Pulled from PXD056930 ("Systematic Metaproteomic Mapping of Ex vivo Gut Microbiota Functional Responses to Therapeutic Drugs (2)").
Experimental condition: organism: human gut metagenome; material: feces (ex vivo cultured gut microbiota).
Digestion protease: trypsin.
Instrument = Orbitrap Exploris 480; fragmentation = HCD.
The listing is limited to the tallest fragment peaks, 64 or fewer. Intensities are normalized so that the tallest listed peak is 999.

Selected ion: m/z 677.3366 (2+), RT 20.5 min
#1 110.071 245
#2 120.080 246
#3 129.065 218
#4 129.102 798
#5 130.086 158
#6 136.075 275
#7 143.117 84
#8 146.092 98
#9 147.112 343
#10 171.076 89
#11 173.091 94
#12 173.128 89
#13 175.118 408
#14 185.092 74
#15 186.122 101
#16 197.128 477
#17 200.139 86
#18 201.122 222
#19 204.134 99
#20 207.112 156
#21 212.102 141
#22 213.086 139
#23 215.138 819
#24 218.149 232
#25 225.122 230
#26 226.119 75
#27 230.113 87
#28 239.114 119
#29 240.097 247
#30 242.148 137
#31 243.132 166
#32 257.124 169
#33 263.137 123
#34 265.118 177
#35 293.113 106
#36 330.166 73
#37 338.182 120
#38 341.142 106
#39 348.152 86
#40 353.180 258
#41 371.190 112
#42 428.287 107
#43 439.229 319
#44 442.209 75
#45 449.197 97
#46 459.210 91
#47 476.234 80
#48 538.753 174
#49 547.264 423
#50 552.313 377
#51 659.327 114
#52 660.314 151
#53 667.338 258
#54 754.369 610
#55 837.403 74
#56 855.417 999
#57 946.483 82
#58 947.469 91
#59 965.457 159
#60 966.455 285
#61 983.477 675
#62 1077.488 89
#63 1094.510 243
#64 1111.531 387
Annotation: imm(Y) = 136.075, y1 = 175.118, internal QT-H2O = 212.102, a2 = 215.138, b2-H2O = 225.122, internal QT = 230.113, internal IQ = 242.148, b2 = 243.132, internal QQ = 257.124, internal TY = 265.118, internal DIT = 330.166, y2 = 338.182, b3-H2O = 353.180, b3 = 371.190, y3 = 439.229, y9-H2O++ = 547.264, y4 = 552.313, y5 = 667.338, y6 = 754.369, y7-H2O = 837.403, y7 = 855.417, y8-H2O = 965.457, y8-NH3 = 966.455, y8 = 983.477, y9-NH3 = 1094.510, y9 = 1111.531
First choice: EIQQTSDITYR
Assignment confidence: 0.99
Modified residues: none | Molecular formula: C57H92N16O22 | Share of listed intensity explained: 57% | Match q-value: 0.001 | Precursor neutral mass: 1352.659 Da | Cleavage: one end was not made by the enzyme | Stretches of unproven order: E1-I2